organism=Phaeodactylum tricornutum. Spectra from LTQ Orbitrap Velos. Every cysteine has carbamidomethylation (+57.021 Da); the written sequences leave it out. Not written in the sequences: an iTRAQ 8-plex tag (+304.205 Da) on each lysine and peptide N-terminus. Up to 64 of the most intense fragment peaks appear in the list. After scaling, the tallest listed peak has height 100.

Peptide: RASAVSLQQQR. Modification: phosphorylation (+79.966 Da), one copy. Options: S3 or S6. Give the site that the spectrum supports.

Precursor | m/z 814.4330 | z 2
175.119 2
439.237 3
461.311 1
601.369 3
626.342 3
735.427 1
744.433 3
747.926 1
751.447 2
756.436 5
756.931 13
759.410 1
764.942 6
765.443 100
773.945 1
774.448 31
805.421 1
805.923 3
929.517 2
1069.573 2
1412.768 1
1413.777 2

Modification at S3 explains y6 at 759.410 and y8 at 929.517; modification at S6 does not. The modification resides on S3; written in full, RAS(ph)AVSLQQQR.

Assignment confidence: high, 99%
Fragment ions:
y1: 175.119
y6: 759.410
y8: 929.517
b1: 461.311
b7: 1069.573
b3-H3PO4: 601.369
parent-H3PO4++: 765.443
parent-H2O++: 805.421
parent-NH3++: 805.923